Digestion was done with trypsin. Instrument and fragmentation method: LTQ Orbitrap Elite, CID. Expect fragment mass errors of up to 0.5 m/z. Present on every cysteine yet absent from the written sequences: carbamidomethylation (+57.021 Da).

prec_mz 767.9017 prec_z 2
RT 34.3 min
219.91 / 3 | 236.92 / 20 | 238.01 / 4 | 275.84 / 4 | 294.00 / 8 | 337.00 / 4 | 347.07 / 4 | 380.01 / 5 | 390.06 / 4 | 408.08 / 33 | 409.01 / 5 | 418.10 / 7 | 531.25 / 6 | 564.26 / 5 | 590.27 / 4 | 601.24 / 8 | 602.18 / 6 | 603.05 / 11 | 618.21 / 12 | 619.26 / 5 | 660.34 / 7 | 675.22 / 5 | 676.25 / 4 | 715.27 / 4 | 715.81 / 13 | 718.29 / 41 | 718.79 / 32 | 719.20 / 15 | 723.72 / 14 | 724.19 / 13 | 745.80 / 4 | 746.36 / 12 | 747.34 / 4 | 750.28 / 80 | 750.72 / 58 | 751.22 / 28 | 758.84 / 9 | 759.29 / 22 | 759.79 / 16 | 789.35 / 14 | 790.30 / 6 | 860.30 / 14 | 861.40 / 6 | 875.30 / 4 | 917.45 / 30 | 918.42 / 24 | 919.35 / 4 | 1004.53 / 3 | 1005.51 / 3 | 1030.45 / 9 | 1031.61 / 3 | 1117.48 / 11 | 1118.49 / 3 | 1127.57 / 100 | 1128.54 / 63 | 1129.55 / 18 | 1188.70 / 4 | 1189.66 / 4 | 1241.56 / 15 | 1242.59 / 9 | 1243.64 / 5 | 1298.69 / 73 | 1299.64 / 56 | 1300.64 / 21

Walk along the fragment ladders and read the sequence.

For the precursor at m/z 767.9017 in charge state 2+, the neutral mass is 1533.789 Da.

Starting from water plus a proton (19.018), the y series reads from the C-terminus:
y(n) 347.07: +328.05 = a gap of unknown composition
y(n) 418.10: +71.03 = A
y(n) 531.25: +113.15 = L/I
y(n) 660.34: +129.09 = E
y(n) 789.35: +129.01 = E
y(n) 860.30: +70.95 = A
y(n) 917.45: +57.15 = G
y(n) 1030.45: +113.00 = L/I
y(n) 1127.57: +97.12 = P
y(n) 1241.56: +113.99 = N
y(n) 1298.69: +57.13 = G
MH+ minus the last y ion: 236.11 = maybe H + V; order not shown

The b series goes from the N-terminus, and its starting value is a proton (1.007):
b2 236.92: +235.91 = maybe H + V; order not shown
b3 294.00: +57.08 = G
b4 408.08: +114.08 = N
b6 618.21: +210.13 = maybe L/I + P; order not shown
b7 675.22: +57.01 = G
b8 746.36: +71.14 = A
b9 875.30: +128.94 = E
b10 1004.53: +129.23 = E
b11 1117.48: +112.95 = L/I

Reading, N- to C-terminus: {235.91}GNPLGAEELA{328.05} (unresolved stretches are given as masses). Each L may be isoleucine.

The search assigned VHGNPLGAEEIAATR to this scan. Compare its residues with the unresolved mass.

235.91: VH, 236.127 by calculation
328.05: ATR, 328.186 by calculation
Its calculated mass is 1533.790 Da, and the precursor gives 1533.789.

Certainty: 99%
Marked peaks: 1127.57 [y11+], 1298.69 [y13+], 1128.54 [y11+ 13C], 1299.64 [y13+ 13C], 718.29 [y14++], 408.08 [b4+], 917.45 [y9+], 236.92 [b2+], 759.79 [prec-NH3++], 1241.56 [y12+], 789.35 [y7+], 860.30 [y8+], 746.36 [b8+], 618.21 [b6+], 1117.48 [b11+], 1030.45 [y10+], 758.84 [prec-H2O++], 294.00 [b3+], 601.24 [b6-NH3+], 660.34 [y6+], 418.10 [y4+], 531.25 [y5+], 790.30 [y7+ 13C], 861.40 [y8+ 13C], 409.01 [b4+ 13C], 675.22 [b7+], 564.26 [y11++], 619.26 [b6+ 13C], 347.07 [y3+], 875.30 [b9+], 390.06 [b4-H2O+], 590.27 [a6+], 747.34 [b8+ 13C], 1031.61 [y10+ 13C], 1004.53 [b10+], 1118.49 [b11+ 13C]